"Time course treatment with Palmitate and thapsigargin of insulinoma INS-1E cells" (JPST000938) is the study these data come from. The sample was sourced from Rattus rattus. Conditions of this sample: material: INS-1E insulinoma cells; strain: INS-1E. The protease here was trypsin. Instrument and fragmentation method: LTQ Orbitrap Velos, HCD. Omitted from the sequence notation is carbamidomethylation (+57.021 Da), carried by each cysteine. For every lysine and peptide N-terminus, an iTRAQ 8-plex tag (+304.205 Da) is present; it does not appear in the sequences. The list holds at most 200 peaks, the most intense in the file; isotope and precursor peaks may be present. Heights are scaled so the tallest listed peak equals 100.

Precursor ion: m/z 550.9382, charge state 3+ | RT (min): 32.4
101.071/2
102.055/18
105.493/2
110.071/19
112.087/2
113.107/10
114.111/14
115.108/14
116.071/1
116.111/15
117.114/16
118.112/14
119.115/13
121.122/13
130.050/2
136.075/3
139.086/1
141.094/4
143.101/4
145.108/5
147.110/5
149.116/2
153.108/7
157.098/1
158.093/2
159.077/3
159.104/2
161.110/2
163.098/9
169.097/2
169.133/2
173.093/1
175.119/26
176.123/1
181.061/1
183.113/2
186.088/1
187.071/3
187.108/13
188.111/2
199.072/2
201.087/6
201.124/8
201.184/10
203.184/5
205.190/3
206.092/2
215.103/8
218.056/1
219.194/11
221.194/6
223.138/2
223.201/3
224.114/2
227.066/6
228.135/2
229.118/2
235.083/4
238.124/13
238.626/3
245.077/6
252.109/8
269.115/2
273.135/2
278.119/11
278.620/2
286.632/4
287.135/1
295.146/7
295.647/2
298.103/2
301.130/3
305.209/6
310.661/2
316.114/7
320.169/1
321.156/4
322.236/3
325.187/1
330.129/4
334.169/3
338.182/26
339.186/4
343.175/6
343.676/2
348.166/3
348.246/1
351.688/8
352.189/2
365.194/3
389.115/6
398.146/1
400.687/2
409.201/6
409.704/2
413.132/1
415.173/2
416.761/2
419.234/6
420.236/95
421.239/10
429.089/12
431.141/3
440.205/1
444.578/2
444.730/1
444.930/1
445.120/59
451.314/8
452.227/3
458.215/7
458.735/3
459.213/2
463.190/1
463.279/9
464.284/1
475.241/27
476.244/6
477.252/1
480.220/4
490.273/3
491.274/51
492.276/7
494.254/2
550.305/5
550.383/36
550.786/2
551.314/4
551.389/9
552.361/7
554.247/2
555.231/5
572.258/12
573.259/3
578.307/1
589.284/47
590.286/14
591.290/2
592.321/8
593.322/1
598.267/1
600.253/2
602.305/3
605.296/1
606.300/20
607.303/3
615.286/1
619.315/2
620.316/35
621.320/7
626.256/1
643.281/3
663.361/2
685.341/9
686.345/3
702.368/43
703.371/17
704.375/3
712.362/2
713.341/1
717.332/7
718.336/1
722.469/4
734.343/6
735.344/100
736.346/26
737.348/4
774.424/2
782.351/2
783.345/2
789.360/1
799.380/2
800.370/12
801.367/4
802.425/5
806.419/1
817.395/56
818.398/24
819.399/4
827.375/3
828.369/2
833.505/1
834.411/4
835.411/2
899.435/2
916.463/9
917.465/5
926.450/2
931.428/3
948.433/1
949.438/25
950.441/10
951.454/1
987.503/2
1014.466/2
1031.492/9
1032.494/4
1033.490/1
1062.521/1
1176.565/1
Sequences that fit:
#1 DAEDVDLNHYR, probability 99%
Chemical formula: C63[13C]7H107N20[15N]O25; Precursor error: -1.5 ppm; Explained intensity: 74%; Cleavages seen: 10 of 10; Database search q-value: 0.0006; Measured neutral mass: 1649.793 Da
Annotation: immonium E = 102.06 | immonium H = 110.07 | immonium R-NH3 = 112.09 | reporter = 113.11 | reporter = 114.11 | reporter = 115.11 | reporter = 116.11 | reporter = 117.11 | reporter = 118.11 | reporter = 119.12 | reporter = 121.12 | immonium Y = 136.08 | y1-NH3 = 158.09 | int AE-CO = 173.09 | y1 = 175.12 | y1+i = 176.12 | int DV-CO = 187.11 | int DV-CO+i = 188.11 | int AE = 201.09 | int DL-CO = 201.12 | int DV = 215.10 | int NH-CO = 224.11 | int ED-H2O = 227.07 | int LN = 228.14 | int DL = 229.12 | y3(2+) = 238.12 | y3(2+)+i = 238.63 | int ED = 245.08 | int NH = 252.11 | int HY-CO = 273.14 | y4-NH3(2+) = 286.63 | y4-NH3(2+)+i = 287.14 | y4(2+) = 295.15 | y4(2+)+i = 295.65 | int AED-H2O = 298.10 | int HY = 301.13 | tag ion = 305.21 | int AED = 316.11 | y2-H2O = 320.17 | y2-NH3 = 321.16 | int DVD = 330.13 | y2 = 338.18 | y2+i = 339.19 | y5-NH3(2+) = 343.18 | y5-NH3(2+)+i = 343.68 | y5(2+) = 351.69 | y5(2+)+i = 352.19 | int LNH = 365.19 | y6-NH3(2+) = 400.69 | y6(2+) = 409.20 | y6(2+)+i = 409.70 | int NHY = 415.17 | b1 = 420.24 | b1+i = 421.24 | y3-NH3 = 458.22 | y7(2+) = 458.74 | y3-NH3+i = 459.21 | a2 = 463.28 | a2+i = 464.28 | y3 = 475.24 | y3+i = 476.24 | y3+2i = 477.25 | int DLNH = 480.22 | b2 = 491.27 | b2+i = 492.28 | y4-NH3 = 572.26 | y4-NH3+i = 573.26 | y4 = 589.28 | y4+i = 590.29 | y4+2i = 591.29 | a3 = 592.32 | a3+i = 593.32 | b3-H2O = 602.31 | b3 = 620.32 | b3+i = 621.32 | y5-NH3 = 685.34 | y5-NH3+i = 686.35 | y5 = 702.37 | y5+i = 703.37 | y5+2i = 704.38 | b4-H2O = 717.33 | b4-H2O+i = 718.34 | b4 = 735.34 | b4+i = 736.35 | b4+2i = 737.35 | y6-H2O = 799.38 | y6-NH3 = 800.37 | y6-NH3+i = 801.37 | a5 = 806.42 | y6 = 817.40 | y6+i = 818.40 | y6+2i = 819.40 | b5 = 834.41 | b5+i = 835.41 | y7-NH3 = 899.44 | y7 = 916.46 | y7+i = 917.47 | b6-H2O = 931.43 | b6 = 949.44 | b6+i = 950.44 | b6+2i = 951.45 | y8-NH3 = 1014.47 | y8 = 1031.49 | y8+i = 1032.49 | y8+2i = 1033.49 | b7 = 1062.52 | b8 = 1176.57